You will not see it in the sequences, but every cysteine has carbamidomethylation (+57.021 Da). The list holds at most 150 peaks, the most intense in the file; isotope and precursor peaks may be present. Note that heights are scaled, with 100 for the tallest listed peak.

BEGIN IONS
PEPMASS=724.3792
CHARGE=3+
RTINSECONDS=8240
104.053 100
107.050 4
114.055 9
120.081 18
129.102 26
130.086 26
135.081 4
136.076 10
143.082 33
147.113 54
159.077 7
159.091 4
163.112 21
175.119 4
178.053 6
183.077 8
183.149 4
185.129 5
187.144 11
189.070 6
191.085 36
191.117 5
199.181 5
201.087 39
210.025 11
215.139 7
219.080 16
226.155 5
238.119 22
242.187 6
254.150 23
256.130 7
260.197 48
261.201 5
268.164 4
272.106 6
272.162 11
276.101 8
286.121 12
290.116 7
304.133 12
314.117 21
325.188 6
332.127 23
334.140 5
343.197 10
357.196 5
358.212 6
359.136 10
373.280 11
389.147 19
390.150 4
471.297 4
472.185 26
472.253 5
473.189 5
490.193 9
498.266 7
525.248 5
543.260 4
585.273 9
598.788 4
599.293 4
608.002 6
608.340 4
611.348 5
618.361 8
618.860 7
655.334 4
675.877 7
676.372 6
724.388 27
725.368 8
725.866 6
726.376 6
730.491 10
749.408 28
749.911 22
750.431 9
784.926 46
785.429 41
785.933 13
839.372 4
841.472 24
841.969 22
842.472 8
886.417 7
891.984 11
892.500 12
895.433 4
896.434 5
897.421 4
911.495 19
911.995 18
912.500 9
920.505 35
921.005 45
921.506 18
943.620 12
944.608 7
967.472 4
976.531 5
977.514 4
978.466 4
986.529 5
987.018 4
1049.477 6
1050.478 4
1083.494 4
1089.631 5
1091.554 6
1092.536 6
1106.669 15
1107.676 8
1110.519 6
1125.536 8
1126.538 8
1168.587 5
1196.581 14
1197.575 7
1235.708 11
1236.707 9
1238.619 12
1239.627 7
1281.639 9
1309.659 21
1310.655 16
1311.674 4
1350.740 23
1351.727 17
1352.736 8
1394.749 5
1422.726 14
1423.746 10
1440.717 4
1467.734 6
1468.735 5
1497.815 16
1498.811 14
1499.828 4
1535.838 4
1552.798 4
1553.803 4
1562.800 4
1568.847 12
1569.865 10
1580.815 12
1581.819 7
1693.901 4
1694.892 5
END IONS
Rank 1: [Acetyl]-ASMGTLAFDEYGRPFLIIK, probability 99%
Modifications: acetylation on the N-terminus
Chemical formula: C101H155N23O28S
Monoisotopic mass: 2170.1133 Da
Precursor error: +1.2 ppm
Explained intensity: 64%
From protein: T-complex protein 1 subunit epsilon (CCT5, P48643)
Taxon: Homo sapiens
Neutral mass: 2170.116 Da
Matched peaks:
104.053 M immonium
147.113 y1
260.197 y2
784.926 y13++
921.005 y16++ iso1
785.429 y13++ iso1
201.087 b2
191.085 SM-CO internal
920.505 y16++
749.408 y12++
129.102 y1-H2O
130.086 y1-NH3
472.185 b5-H2O
841.472 y14++
1350.740 y11
254.150 GTL-H2O internal
332.127 b3
749.911 y12++ iso1
841.969 y14++ iso1
314.117 b3-H2O
911.495 y16-H2O++
389.147 b4
921.506 y16++ iso2
120.081 F immonium
911.995 y16-H2O++ iso1
1497.815 y12
219.080 SM internal
1106.669 y9
1498.811 y12 iso1
785.933 y13++ iso2
304.133 a3
1568.847 y13
891.984 y15++
272.162 GTL internal
187.144 y3++
1235.708 y10
373.280 y3
136.076 Y immonium
343.197 GTLA internal
730.491 y6
585.273 b6-H2O
490.193 b5
114.055 b1
912.500 y16-H2O++ iso2
1236.707 y10 iso1
183.077 b2-H2O
842.472 y14++ iso2
618.361 y10++
276.101 SMG internal
1107.676 y9 iso1
618.860 y10++ iso1
675.877 y11++
159.077 GT internal
215.139 TL internal
290.116 MGT internal
242.187 y2-H2O
358.212 PFL internal
272.106 MGT-H2O internal
189.070 MG internal
473.189 b5-H2O iso1
185.129 LA internal
334.140 AFD internal
261.201 y2 iso1
471.297 PFLI internal
390.150 b4 iso1

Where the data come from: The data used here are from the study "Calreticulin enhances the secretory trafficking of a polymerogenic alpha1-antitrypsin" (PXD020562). Species of origin: Homo sapiens. Experimental condition: strain: Huh7.5; material: hepatoma cells; treatment: transfected with eYFP-ATZ; extract: GFP-Trap pull-down of eYFP-ATZ. Protease used: trypsin. The peptide ions were fragmented by HCD.